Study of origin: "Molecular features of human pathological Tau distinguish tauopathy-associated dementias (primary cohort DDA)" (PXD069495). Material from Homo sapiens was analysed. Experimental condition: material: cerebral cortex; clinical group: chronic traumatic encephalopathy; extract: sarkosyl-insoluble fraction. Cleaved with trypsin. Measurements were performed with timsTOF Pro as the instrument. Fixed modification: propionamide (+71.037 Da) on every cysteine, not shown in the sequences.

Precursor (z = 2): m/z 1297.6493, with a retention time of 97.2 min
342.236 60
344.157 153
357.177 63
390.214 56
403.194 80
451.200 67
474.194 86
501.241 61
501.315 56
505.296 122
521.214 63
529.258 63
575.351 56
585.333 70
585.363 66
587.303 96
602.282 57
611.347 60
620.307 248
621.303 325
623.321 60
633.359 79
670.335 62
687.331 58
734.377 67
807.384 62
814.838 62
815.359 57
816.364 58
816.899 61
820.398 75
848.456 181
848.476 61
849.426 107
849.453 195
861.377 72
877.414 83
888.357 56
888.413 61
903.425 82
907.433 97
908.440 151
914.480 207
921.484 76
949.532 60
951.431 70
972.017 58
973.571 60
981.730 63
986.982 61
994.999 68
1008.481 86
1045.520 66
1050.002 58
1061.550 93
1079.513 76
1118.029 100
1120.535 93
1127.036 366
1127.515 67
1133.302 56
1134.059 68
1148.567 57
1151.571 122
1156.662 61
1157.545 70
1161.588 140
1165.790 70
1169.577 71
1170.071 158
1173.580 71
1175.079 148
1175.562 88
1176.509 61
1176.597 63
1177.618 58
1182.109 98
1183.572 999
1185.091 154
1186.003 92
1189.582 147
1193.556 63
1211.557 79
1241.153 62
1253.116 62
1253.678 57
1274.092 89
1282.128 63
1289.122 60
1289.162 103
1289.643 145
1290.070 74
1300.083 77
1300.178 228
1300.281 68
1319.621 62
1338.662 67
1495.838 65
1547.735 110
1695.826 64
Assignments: 342.236 [y3], 344.157 [internal-SQQ], 357.177 [internal-QEV], 505.296 [y4], 587.303 [b5], 633.359 [y5], 848.456 [y7], 849.453 [y7 isotope], 908.440 [b16-H2O 2+], 914.480 [b8], 1045.520 [b18 2+], 1118.029 [b19-H2O 2+], 1127.036 [b19 2+], 1161.588 [a10], 1175.079 [b20-NH3 2+], 1177.618 [y10], 1183.572 [b20 2+], 1189.582 [b10], 1289.122 [p-NH3 2+]
Shortlist:
1. KVEETDIVM[Oxidation]QEVETVSQQYLPL	75%
Neutral mass: 2593.284 Da